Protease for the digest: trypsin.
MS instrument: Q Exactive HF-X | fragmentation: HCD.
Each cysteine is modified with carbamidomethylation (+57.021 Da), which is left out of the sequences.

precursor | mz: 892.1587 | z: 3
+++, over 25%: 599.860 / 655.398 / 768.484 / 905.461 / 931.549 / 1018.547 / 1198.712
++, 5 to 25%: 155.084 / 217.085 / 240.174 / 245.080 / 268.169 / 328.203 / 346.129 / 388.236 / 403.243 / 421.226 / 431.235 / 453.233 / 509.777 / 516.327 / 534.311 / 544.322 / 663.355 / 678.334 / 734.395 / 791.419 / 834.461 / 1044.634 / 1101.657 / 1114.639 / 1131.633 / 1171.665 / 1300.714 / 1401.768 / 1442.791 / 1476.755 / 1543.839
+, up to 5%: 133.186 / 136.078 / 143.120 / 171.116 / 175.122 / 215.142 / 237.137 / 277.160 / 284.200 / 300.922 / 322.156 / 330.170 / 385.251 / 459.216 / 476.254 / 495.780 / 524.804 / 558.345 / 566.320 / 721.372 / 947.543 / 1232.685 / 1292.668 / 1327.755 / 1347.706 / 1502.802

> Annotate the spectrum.
| m/z | ion |
|---|---|
| 175.122 | y1 +R |
| 388.236 | y4 +GGV |
| 558.345 | y6 +GI |
| 655.398 | y7 +P |
| 328.203 | y7 2+ |
| 768.484 | y8 +L |
| 931.549 | y9 +Y |
| 1044.634 | y10 +I |
| 1101.657 | y11 +G |
| 1198.712 | y12 +P |
| 599.860 | y12 2+ |
| 1327.755 | y13 +E |
| 1442.791 | y14 +D |
| 1543.839 | y15 +T |
| 322.156 | b3 +SPH |
| 421.226 | b4 +V |
| 534.311 | b5 +I |
| 663.355 | b6 +E |
| 734.395 | b7 +A |
| 791.419 | b8 +G |
| 905.461 | b9 +N |
| 453.233 | b9 2+ |
| 1018.547 | b10 +I |
| 509.777 | b10 2+ |
| 1131.633 | b11 +I |
| 566.320 | b11 2+ |
| 1232.685 | b12 +T |
| 1347.706 | b13 +D |
| 1476.755 | b14 +E |
| 143.120 | int. GI-CO |
| 155.084 | int. PG |
| 171.116 | int. GI |
| 215.142 | int. IT |
| 217.085 | int. TD |
| 237.137 | int. HV |
| 245.080 | int. DE |
| 268.169 | int. PGI |
| 277.160 | int. IY |
| 330.170 | int. ITD |
| 346.129 | int. TDE |
| 431.235 | int. PGIY |
| 459.216 | int. ITDE |
| 544.322 | int. PGIYL |
| 136.078 | Y immonium |

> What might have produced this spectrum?
SPHVIEAGNIITDEPGIYLPGIGGVR
Reliability: high
Alternative assignments: none close

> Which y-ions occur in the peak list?
y1, y4, y6, y7, y8, y9, y10, y11, y12, y13, y14 and y15.

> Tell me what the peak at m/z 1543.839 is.
The ion y15 accounts for m/z 1543.839: the last 15 residues (TDEPGIYLPGIGGVR), charge 1+.

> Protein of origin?
Aminopeptidase P family protein (CNY62_01680, A0A1D2KV11, Brochothrix thermosphacta), residues 303 to 328 (shared; other genes: 1).

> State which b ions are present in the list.
b3, b4, b5, b6, b7, b8, b9, b10, b11, b12, b13 and b14.